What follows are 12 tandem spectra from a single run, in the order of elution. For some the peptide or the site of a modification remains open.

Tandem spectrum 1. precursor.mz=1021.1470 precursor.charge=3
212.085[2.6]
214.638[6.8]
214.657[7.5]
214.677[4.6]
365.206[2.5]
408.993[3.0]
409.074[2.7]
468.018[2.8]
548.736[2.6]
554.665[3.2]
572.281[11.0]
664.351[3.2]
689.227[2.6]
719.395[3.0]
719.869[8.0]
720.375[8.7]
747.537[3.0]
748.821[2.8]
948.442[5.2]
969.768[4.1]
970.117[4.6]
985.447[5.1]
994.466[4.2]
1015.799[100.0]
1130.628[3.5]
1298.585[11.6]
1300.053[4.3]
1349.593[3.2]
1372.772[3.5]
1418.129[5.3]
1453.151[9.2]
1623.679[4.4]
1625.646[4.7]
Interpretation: RAHTPTPGIYMGRPTHSGGGGGGGGGGGGGGGGGGR (prob. 60%)
Annotated peaks: 1298.585: y32²⁺ | 1453.151: y35²⁺ | 720.375: b13²⁺ isotope | 719.869: b13²⁺ | 1623.679: y23 | 1349.593: b32-H2O²⁺ | 664.351: b6 | 365.206: b3

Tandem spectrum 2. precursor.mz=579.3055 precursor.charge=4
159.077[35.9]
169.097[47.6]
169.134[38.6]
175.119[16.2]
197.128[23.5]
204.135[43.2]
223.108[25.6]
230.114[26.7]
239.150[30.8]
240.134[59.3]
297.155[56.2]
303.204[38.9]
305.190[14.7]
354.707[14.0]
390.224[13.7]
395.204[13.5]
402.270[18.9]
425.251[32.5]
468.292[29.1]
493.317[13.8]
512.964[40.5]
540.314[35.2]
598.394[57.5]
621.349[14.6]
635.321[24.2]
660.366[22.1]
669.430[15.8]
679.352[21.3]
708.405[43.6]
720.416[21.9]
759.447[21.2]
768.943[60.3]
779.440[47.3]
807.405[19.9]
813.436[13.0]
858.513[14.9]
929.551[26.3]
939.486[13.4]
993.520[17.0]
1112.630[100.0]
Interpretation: SAAVSEQQQLEQKNLEVEKR (prob. 90%)
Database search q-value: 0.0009; Organism: Mus musculus; Stretches of unproven order: S1-A2, S5-L15, E16-K19
Annotated peaks: 159.077: b2 | 230.114: b3 | 660.366: y5 | 993.520: y16²⁺ | 175.119: y1
Likely also present: SQKPVPAAPAQKPGTSTAPVVVGK [z=4] - 204.135: y2 | 303.204: y3 | 402.270: y4 | 540.314: b5 | 598.394: y6 | 669.430: y7 | 708.405: b7 | 779.440: b8 | 1112.630: y12

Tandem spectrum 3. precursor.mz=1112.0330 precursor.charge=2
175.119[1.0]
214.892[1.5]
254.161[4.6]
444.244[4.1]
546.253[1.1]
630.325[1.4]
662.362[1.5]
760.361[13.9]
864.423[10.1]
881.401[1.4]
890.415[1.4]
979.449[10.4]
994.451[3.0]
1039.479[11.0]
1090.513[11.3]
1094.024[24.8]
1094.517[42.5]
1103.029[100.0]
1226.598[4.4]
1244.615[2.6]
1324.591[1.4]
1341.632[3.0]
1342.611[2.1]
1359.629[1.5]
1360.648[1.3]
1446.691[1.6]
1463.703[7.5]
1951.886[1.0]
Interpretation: RPYEVDGRRDDAYWPEAK (prob. 90%)
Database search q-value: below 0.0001; Organism: Mus musculus; Stretches of unproven order: R1-P2, Y3-D6, G7-D10, A12-Y13, P15-K18
Annotated peaks: 1103.029: parent-H2O²⁺ | 760.361: b6 | 979.449: y8 | 864.423: y7 | 1463.703: y12 | 254.161: b2 | 1226.598: b10-H2O | 444.244: y4 | 994.451: b16-H2O²⁺ | 1341.632: b11-H2O | 1244.615: b10 | 1342.611: b11-NH3 | 1359.629: b11 | 890.415: b14²⁺ | 630.325: y5 | 881.401: b14-H2O²⁺ | 1951.886: y16-H2O

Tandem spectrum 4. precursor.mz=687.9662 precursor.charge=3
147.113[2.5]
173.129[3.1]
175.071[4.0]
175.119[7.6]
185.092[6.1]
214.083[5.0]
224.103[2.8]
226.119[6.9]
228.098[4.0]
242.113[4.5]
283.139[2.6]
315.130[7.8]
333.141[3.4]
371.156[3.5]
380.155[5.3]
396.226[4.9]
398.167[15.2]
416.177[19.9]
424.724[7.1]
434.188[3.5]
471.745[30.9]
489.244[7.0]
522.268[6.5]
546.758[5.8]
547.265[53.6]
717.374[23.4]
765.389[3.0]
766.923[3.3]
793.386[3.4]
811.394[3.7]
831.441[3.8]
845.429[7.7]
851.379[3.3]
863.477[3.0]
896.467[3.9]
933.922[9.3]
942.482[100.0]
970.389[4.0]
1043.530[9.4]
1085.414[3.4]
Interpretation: [Gln->pyro-Glu]-QRNTNEEDDEVREAMSR (prob. 90%)
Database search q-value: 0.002; Organism: Mus musculus; Stretches of unproven order: Q1-D8, V11-S16
Annotated peaks: 175.119: y1 | 424.724: y7²⁺ | 489.244: y8²⁺ | 546.758: y9²⁺ | 970.389: b8 | 1085.414: b9 | 224.103: y4-NH3²⁺
Likely also present: SSGTTPQGLPGSMR [z=2] - 175.071: b2 | 333.141: b4 | 434.188: b5 | 547.265: y5 | 717.374: y7 | 845.429: y8 | 942.482: y9 | 1043.530: y10

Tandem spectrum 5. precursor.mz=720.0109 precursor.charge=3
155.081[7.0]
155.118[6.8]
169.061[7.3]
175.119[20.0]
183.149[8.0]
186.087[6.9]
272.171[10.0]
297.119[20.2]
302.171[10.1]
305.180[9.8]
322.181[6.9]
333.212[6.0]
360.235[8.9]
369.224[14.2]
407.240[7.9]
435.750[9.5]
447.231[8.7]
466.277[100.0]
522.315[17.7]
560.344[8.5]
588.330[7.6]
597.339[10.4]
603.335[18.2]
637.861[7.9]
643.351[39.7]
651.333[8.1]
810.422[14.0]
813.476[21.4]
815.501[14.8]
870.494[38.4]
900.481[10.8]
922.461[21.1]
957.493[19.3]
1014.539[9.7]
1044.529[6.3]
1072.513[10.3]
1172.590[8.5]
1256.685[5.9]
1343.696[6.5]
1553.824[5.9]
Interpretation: EGQEDQGLTKDFSNSPLHR (prob. 90%)
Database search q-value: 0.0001; Organism: Mus musculus; Stretches of unproven order: E1-Q3, E4-L8, T9-K10, S13-N14, P16-H18
Annotated peaks: 922.461: y16²⁺ | 297.119: b3-H2O | 175.119: y1 | 957.493: y8 | 522.315: y4 | 810.422: y7 | 1072.513: y9 | 305.180: y5²⁺ | 651.333: y11²⁺ | 169.061: b2-H2O
Likely also present: KLASQGDSIGSQLGPIHPPPR [z=3] - 272.171: y2 | 369.224: y3 | 466.277: y4 | 603.335: y5 | 813.476: y7 | 870.494: y8 | 900.481: b9 | 1044.529: b11 | 1172.590: b12

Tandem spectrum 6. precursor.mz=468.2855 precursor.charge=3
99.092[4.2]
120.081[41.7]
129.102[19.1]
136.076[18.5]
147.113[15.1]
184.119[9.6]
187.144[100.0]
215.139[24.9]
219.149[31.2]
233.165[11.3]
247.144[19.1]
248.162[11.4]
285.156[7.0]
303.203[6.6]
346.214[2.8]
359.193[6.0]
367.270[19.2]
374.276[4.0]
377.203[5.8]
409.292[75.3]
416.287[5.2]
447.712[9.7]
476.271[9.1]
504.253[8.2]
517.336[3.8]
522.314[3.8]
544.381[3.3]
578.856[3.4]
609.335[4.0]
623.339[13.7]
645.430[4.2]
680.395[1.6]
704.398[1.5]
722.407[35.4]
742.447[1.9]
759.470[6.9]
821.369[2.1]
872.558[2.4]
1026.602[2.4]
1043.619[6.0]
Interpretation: VFIGNLNTAVVKK (prob. 99%)
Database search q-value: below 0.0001; Organism: Mus musculus; Stretches of unproven order: V1-F2, G4-N5, A9-V10, V11-K12
Annotated peaks: 120.081: immonium F | 219.149: a2 | 247.144: b2 | 129.102: y1-H2O | 147.113: y1 | 285.156: int IGN | 759.470: y7 | 1043.619: y10 | 645.430: y6 | 374.276: y3 | 522.314: y10²⁺ | 578.856: y11²⁺ | 544.381: y5 | 872.558: y8 | 1026.602: y10-NH3 | 742.447: y7-NH3
Likely also present: TIVFVETK [z=2] - 215.139: b2 | 248.162: y2 | 377.203: y3 | 476.271: y4 | 623.339: y5 | 722.407: y6

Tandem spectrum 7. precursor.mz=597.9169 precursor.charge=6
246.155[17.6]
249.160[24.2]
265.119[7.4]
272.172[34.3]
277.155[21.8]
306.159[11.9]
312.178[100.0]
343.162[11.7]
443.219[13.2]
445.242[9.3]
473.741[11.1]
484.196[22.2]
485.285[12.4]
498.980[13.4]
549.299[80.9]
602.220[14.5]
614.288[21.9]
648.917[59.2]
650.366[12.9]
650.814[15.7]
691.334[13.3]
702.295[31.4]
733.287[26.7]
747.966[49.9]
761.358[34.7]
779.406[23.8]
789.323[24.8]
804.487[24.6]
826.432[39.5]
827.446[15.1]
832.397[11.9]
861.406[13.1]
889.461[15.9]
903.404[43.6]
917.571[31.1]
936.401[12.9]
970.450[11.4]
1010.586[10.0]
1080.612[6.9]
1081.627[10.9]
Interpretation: DLNYCFSGM[Oxidation]SDHRYGDGGSTFQSTTGHCVHMR (prob. 60%)
Annotated peaks: 443.219: y3 | 306.159: y2 | 343.162: b3

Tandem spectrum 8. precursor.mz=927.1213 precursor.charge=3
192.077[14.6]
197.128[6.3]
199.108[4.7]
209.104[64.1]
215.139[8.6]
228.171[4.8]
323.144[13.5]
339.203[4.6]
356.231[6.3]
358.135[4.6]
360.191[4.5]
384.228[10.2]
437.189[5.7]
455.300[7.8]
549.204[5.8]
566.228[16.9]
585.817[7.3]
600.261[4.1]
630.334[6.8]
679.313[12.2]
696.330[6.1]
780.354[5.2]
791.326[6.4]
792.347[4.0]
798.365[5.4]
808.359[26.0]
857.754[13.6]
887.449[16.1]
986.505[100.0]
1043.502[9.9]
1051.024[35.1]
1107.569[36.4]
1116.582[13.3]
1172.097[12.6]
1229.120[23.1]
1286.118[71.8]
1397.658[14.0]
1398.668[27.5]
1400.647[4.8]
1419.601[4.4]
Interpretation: AHNNELEPTPGNTLRQTFENQVNR (prob. 90%)
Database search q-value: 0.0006; Organism: Mus musculus; Stretches of unproven order: A1-H2, P8-T9, P10-E19, N20-R24
Annotated peaks: 986.505: y17²⁺ | 1286.118: y22²⁺ | 209.104: b2 | 1107.569: y19²⁺ | 1051.024: y18²⁺ | 808.359: b7 | 1229.120: y21²⁺ | 566.228: b5 | 887.449: y15²⁺ | 857.754: y22³⁺ | 323.144: b3 | 1172.097: y20²⁺ | 679.313: b6 | 215.139: int TL | 630.334: y5 | 791.326: b7-NH3 | 197.128: int TL-H2O | 549.204: b5-NH3 | 437.189: b4 | 199.108: int PT | 358.135: int NNE

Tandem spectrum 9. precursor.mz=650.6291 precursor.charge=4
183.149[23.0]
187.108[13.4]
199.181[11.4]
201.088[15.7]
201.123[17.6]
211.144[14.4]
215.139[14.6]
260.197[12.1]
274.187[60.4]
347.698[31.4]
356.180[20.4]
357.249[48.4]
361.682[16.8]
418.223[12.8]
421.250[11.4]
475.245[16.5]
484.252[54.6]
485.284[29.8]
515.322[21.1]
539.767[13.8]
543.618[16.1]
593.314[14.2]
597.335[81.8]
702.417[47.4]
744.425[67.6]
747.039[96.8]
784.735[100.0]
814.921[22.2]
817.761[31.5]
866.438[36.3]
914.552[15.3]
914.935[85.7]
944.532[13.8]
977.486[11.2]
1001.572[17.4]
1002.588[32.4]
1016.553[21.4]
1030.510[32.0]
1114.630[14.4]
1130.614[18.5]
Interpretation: RTPELPLAPRPLKEGSITQGTPLK (prob. 90%)
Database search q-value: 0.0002; Organism: Mus musculus; Stretches of unproven order: R1-E4, L7-K13, G15-I17, T18-Q19, G20-T21, L23-K24
Annotated peaks: 597.335: b5 | 744.425: y7 | 484.252: b4 | 357.249: y3 | 347.698: b6²⁺ | 515.322: y5 | 1130.614: y11 | 1001.572: y10 | 1114.630: b10-NH3 | 260.197: y2

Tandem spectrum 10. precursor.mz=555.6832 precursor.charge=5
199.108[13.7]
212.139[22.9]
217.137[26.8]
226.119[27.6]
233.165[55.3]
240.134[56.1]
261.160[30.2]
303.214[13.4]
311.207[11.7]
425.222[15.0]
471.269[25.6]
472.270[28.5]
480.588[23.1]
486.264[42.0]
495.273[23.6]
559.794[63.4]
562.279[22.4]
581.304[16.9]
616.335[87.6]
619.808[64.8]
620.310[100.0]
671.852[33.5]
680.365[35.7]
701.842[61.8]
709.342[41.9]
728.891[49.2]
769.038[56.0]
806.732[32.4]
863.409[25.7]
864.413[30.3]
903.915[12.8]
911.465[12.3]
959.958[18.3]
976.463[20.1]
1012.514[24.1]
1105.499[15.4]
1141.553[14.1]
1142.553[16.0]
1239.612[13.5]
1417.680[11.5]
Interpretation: VGTVIGSNKLEQMPSKEDAVEHFMK (prob. 90%)
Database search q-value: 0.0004; Organism: Mus musculus; Stretches of unproven order: V1-V4, G6-K9, L10-M13, P14-K16, D18-E21, F23-K25
Annotated peaks: 240.134: b3-H2O | 769.038: y20³⁺ | 709.342: y12²⁺ | 806.732: y21³⁺ | 562.279: y4 | 976.463: y8 | 959.958: y16²⁺ | 1105.499: y9 | 425.222: y3 | 1417.680: y12

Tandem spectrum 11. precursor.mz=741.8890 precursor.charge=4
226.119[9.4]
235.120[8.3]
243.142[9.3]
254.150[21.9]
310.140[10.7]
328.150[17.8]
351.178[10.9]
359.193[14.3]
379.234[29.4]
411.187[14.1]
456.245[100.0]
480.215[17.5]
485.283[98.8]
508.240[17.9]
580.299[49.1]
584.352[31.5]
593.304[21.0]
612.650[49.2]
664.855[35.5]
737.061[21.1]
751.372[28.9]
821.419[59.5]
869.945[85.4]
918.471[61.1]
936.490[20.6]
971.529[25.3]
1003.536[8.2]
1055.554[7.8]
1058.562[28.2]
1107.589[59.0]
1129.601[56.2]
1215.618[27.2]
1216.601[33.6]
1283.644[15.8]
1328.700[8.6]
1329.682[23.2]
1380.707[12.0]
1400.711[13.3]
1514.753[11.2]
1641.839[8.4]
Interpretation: ASLENVHPPIAPPPTDIPDRFIMPPDK (prob. 90%)
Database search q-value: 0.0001; Organism: Mus musculus; Stretches of unproven order: A1-H7, P8-I10, P14-D16, P18-D19, R20-M23, P25-K27
Annotated peaks: 456.245: y4 | 869.945: y15²⁺ | 918.471: y16²⁺ | 821.419: y14²⁺ | 1107.589: y20²⁺ | 1129.601: b11 | 612.650: y16³⁺ | 580.299: y15³⁺ | 664.855: y11²⁺ | 379.234: int PPIA | 751.372: b7 | 1058.562: b10 | 1215.618: y10 | 254.150: b3-H2O | 508.240: int PPPTD | 359.193: y3 | 411.187: int PPTD | 1400.711: b26-H2O²⁺ | 351.178: int NVH | 310.140: int PPD | 1328.700: y11 | 1641.839: y14 | 235.120: int HP | 1003.536: y8

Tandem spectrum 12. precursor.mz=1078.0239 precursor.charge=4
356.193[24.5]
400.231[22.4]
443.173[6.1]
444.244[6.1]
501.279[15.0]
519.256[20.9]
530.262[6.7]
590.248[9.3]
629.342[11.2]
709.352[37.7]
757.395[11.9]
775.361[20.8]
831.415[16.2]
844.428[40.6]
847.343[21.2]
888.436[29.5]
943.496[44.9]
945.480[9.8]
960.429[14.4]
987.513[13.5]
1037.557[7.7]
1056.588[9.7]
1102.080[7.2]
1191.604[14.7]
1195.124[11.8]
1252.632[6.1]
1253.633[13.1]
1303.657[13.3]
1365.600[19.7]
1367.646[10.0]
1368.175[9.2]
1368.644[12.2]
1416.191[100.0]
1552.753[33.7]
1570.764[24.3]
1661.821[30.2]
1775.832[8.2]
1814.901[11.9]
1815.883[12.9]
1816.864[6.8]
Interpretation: VQQYPFTEDQEIPETDWEVYLRETANAIVSQQTPQR (prob. 90%)
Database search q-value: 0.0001; Organism: Mus musculus; Stretches of unproven order: V1-Q3, P5-E11, P13-T15, V19-A27, P34-R36
Annotated peaks: 1416.191: y24²⁺ | 943.496: y8 | 844.428: y7 | 356.193: b3 | 400.231: y3 | 519.256: b4 | 1365.600: b11 | 501.279: y4 | 757.395: y6 | 1195.124: y20²⁺ | 629.342: y5 | 1056.588: y9 | 590.248: int PFTED | 1037.557: y18²⁺ | 1102.080: y19²⁺ | 1252.632: y21²⁺
Likely also present: TTQLIEMLHADMSVPFPEGFVIANDVDNK [z=3] - 444.244: b4 | 775.361: y7 | 987.513: y9 | 1191.604: y11 | 1570.764: b14 | 1661.821: y15

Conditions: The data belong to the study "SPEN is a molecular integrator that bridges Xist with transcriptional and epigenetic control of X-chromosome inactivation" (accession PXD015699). organism=Mus musculus. Recorded for this sample: material: nuclear extract; extract: GFP-trap immunoprecipitate. Proteolytic enzyme: trypsin. Spectra were recorded on Q Exactive HF-X using HCD fragmentation.